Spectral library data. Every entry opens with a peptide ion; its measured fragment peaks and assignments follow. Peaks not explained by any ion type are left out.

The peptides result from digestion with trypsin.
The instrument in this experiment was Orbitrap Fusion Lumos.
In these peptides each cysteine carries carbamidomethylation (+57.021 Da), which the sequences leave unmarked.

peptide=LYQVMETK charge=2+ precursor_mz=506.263
101.071, 14 imm Q
104.053, 8 imm M
129.102, 14 y1-H2O
130.086, 4 y1-NH3
136.075, 98 imm Y
147.112, 12 y1
200.138, 7 QV-CO internal
203.121, 3 VM-CO internal
228.134, 8 QV internal
230.149, 7 y2-H2O
231.115, 4 VM internal
233.094, 2 ME-CO internal
248.160, 39 y2
249.159, 100 a2
261.090, 9 ME internal
277.153, 25 b2
292.129, 16 YQ internal
342.147, 7 VME-H2O internal
360.158, 4 VME internal
362.137, 5 MET internal
377.203, 15 y3
391.197, 5 YQV internal
405.213, 7 b3
441.206, 2 y7-NH3++
461.209, 2 VMET internal
488.215, 9 QVME internal
490.228, 2 y4-H2O
508.242, 44 y4
607.310, 49 y5
717.358, 19 y6-H2O
718.343, 57 y6-NH3
735.369, 74 y6
898.431, 45 y7
Match probability: 0.99